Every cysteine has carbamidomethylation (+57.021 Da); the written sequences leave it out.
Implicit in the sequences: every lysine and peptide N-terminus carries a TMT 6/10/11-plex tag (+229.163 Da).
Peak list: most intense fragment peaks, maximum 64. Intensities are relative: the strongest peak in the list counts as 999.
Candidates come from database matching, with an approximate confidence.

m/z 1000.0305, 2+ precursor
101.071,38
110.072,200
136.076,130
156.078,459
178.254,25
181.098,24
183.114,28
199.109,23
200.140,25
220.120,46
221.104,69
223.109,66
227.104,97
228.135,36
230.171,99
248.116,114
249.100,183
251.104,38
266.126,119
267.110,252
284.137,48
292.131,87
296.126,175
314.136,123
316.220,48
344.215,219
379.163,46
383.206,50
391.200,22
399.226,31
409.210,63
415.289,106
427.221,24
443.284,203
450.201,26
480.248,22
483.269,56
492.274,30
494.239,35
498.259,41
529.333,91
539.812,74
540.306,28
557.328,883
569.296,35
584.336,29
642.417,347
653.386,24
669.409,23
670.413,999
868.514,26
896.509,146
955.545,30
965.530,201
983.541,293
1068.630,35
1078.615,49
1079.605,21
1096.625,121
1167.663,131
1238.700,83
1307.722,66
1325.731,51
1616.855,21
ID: NVNIPESIAASYQVQH (99%)
Modifications: only the fixed ones
Formula: C85[13C]4H140N23[15N]O28
Error: +4.6 ppm
Share of listed intensity explained: 89%
Backbone bonds with an ion: 13 of 15
Organism: Desulfitobacterium hafniense
Peptide ends: one end was not made by the enzyme
Order not shown by the fragments: P5-E6, Y12-Q13
Peak assignments: imm. Q = 101.07, imm. H = 110.07, imm. Y = 136.08, y1 = 156.08, int PE-28 = 199.11, int NI-28 = 200.14, int SY-28 = 223.11, int PE = 227.10, int NI = 228.14, cleaved tag = 230.17, int SY = 251.10, y2-18 = 266.13, y2-17 = 267.11, y2 = 284.14, int YQ = 292.13, int PES-18 = 296.13, int PES = 314.14, a1 = 316.22, b1 = 344.22, int SYQ = 379.16, y3 = 383.21, int YQV = 391.20, a2 = 415.29, int IPES = 427.22, b2 = 443.28, int ASYQ = 450.20, y4-17 = 494.24, int PESIA = 498.26, a3 = 529.33, b3-17 = 540.31, b3 = 557.33, int PESIAA = 569.30, a4 = 642.42, b4-17 = 653.39, b4 = 670.41, a6 = 868.51, b6 = 896.51, a7 = 955.55, b7-18 = 965.53, b7 = 983.54, a8 = 1068.63, b8-18 = 1078.62, b8-17 = 1079.61, b8 = 1096.63, b9 = 1167.66, b10 = 1238.70, b11-18 = 1307.72, b11 = 1325.73, b13 = 1616.86

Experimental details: The analysed material came from Desulfitobacterium hafniense DCB-2. Sample conditions: strain: DCB-2; material: cells; extract: OFF-Gel peptide fraction; fraction: 05. Peptides were generated by digestion with trypsin. The measurements used Orbitrap Fusion Lumos as the mass spectrometer and HCD for fragmentation.